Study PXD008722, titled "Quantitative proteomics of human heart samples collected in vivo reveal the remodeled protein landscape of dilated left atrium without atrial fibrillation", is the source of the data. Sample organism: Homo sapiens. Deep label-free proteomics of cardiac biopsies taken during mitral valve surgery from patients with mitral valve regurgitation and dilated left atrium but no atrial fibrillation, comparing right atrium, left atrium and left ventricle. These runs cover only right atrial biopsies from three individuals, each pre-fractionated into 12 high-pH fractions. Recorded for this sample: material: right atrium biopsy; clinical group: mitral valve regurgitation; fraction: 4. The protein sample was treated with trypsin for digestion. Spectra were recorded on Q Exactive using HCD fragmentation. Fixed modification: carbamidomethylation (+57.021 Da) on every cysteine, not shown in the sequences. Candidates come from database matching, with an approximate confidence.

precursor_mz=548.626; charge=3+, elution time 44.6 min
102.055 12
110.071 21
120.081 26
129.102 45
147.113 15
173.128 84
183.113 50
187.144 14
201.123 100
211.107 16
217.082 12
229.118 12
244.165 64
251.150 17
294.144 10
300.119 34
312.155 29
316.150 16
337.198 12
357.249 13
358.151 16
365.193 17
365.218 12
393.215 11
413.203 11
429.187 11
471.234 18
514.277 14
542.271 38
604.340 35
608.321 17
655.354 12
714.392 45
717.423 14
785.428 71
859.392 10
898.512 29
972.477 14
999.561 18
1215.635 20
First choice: EVTVDTTLAGYHLPK, probability 99%
Molecular formula: C74H118N18O24 | Bonds covered: 9 of 14 | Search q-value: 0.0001 | Protein's organism: Homo sapiens | Neutral mass: 1642.856 Da
Annotation:
102.055 12 a1
110.071 21 Imm-H
120.081 26 unknown
129.102 45 y1-H2O
147.113 15 y1
173.128 84 unknown
183.113 50 unknown
187.144 14 unknown
201.123 100 a2
211.107 16 b2-H2O
217.082 12 internal DT
229.118 12 b2
244.165 64 y2
251.150 17 internal HL
294.144 10 unknown
300.119 34 unknown
312.155 29 b3-H2O
316.150 16 internal TVD
337.198 12 unknown
357.249 13 y3
358.151 16 internal GYH
365.193 17 unknown
365.218 12 unknown
393.215 11 y7++
413.203 11 unknown
429.187 11 internal AGYH
471.234 18 internal GYHL
514.277 14 unknown
542.271 38 unknown
604.340 35 unknown
608.321 17 y11++
655.354 12 unknown
714.392 45 y6
717.423 14 unknown
785.428 71 y7
859.392 10 unknown
898.512 29 y8
972.477 14 unknown
999.561 18 y9
1215.635 20 y11